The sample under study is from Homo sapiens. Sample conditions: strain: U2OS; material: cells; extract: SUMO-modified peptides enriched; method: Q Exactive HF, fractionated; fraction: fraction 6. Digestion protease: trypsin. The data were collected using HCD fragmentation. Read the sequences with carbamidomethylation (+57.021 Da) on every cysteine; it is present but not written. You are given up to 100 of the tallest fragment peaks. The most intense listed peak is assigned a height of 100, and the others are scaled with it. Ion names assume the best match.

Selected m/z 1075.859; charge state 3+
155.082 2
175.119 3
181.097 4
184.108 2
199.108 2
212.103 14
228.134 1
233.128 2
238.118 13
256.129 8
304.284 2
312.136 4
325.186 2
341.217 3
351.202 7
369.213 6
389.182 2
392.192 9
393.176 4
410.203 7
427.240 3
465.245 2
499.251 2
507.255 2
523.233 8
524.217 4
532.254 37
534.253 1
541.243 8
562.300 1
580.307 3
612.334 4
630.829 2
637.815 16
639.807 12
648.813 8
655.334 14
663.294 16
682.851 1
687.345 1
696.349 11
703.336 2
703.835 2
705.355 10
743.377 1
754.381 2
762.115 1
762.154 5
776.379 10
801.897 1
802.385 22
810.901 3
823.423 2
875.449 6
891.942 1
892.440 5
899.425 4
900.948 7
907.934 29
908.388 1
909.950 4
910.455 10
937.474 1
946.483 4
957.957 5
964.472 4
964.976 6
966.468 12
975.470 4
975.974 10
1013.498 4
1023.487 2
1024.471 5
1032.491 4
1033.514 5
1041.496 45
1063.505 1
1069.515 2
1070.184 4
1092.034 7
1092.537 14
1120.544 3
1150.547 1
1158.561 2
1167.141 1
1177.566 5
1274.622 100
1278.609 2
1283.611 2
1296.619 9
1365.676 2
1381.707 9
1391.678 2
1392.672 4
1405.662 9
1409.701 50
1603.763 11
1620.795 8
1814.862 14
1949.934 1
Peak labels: 175.12: y_1 +R, 532.25: y_4 +PME, 663.29: y_5 +M, 776.38: y_6 +L, 875.45: y_7 +V, 946.48: y_8 +A, 1033.51: y_9 +S, 1120.54: y_10 +S, 1177.57: y_11 +G, 1274.62: y_12 +P, 637.82: y_12++, 1405.66: y_13 +M, 703.34: y_13++, 1603.76: y_15 +PT, 802.39: y_15++, 1814.86: y_17 +PN, 907.93: y_17++, 964.47: y_18++ +L, 1092.03: y_21++ +PGT, 899.43: y_17-NH3++, 155.08: internal PG, 181.10: internal PT-H2O, 184.11: internal PN-CO, 199.11: internal PT, 212.10: internal PN, 238.12: internal PAS-H2O, 256.13: internal PAS, 325.19: internal LPN, 369.21: internal PGTL, 410.20: internal PNPT, 499.25: internal PGSSAV, 541.24: internal PNPTM, 580.31: internal PGTLPN, 703.84: y_13++ isotope, 964.98: y_18++ isotope, 1092.54: y_21++ isotope
Suggested sequence: QRQPMPASM[Oxidation]PGTLPNPTMPGSSAVLMPMER 50%; else QRQPM[Oxidation]PASMPGTLPNPTMPGSSAVLMPMER 35%
Same sequence; the site is what is uncertain.
Measured neutral mass: 3224.555 Da